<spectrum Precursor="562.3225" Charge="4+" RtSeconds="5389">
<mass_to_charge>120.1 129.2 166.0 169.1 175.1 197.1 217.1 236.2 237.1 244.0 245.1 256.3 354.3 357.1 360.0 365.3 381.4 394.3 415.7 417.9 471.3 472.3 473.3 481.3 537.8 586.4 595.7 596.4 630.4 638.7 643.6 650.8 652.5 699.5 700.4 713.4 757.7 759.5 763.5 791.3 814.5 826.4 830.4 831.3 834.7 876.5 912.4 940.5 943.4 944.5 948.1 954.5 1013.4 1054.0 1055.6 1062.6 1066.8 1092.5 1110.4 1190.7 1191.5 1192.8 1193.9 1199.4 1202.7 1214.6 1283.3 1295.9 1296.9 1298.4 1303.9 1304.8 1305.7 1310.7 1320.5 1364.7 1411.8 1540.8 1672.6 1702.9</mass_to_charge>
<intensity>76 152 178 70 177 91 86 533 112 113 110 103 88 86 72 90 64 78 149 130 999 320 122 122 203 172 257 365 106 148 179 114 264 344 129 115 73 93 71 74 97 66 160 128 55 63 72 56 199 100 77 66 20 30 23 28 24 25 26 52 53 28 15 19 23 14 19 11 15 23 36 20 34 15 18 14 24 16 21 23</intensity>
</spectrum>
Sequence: VHQIKDLLDQILMLDPAKR
Posterior probability: 0.50
Other candidates: VHQLKDLLDQILMLDPAKR - 0.50
Peak assignments for the leading candidate:
mz,ion
175.1,y1
236.2,y4^2
357.1,y3-NH3
365.3,b3
415.7,y7^2
417.9,b7^2
471.3,y4
472.3,y4 iso1
586.4,y5
595.7,b10^2
643.6,b11-H2O^2
650.8,y11^2
652.5,b11^2
699.5,y6
700.4,y6 iso1
763.5,y13^2
830.4,y7
834.7,b7
943.4,y8
944.5,y8 iso1
1062.6,b9
1190.7,b10
1303.9,b11
1304.8,b11 iso1

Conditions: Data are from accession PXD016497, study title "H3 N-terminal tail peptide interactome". The sample was sourced from Xenopus laevis. Conditions of this sample: material: egg extract; extract: biotinylated H3.3 N-terminal tail peptide pull-down, streptavidin beads. The protease used was trypsin. Instrument: Orbitrap Fusion (fragmentation by HCD). Fragments were measured at unit resolution, so match them within 0.5 m/z.